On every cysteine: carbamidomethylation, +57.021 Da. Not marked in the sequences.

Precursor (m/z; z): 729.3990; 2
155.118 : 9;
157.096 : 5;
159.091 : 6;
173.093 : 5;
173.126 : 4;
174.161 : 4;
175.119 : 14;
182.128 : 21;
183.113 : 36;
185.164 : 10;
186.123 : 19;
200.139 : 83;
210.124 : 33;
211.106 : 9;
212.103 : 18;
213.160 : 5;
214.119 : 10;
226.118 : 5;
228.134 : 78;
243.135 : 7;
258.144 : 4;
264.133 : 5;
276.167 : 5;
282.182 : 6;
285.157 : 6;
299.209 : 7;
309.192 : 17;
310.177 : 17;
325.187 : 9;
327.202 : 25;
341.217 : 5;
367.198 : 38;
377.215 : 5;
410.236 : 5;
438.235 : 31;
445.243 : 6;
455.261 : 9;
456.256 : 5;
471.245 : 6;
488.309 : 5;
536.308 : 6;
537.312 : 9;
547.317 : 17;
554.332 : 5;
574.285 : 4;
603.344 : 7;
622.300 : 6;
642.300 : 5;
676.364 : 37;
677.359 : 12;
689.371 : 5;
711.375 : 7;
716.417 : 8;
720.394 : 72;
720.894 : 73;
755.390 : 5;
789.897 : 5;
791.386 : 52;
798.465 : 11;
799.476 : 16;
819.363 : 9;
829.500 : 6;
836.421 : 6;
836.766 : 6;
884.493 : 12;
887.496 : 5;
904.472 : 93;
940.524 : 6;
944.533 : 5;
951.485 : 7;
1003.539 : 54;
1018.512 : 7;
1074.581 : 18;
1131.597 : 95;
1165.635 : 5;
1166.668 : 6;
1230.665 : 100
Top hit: QVVGAVIDEGLTTR
Match probability: 99%
PTMs: none
Mass error: -3.5 ppm
Intensity explained: 73%
Cleavages seen: 11 of 13
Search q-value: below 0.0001
Observed mass: 1456.783 Da
Labelled peaks: {"y12": 1230.67, "y11": 1131.60, "y8": 904.47, "a2": 200.14, "b2": 228.13, "parent-18(2+)+i": 720.89, "parent-18(2+)": 720.39, "y9": 1003.54, "y7": 791.39, "b4-17": 367.20, "y6": 676.36, "b2-18": 210.12, "b5-17": 438.24, "b3": 327.20, "y10": 1074.58, "b3-18": 309.19, "b3-17": 310.18, "y5": 547.32, "y1": 175.12, "internal VI-28": 185.16, "b5": 455.26, "b2-17": 211.11, "a3": 299.21, "b10-17": 951.49, "y2": 276.17, "internal VG": 157.10, "b6": 554.33, "internal VI": 213.16, "internal GAVI": 341.22, "y3": 377.22}

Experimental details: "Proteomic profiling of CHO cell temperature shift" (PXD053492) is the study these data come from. Species: Cricetulus griseus. Experimental condition: strain: CHO-K1 (monoclonal antibody producing); material: cells; medium: SFM-II; treatment: 37 °C (no shift). Proteins were digested with trypsin. Instrument: Orbitrap Eclipse; fragmentation: HCD.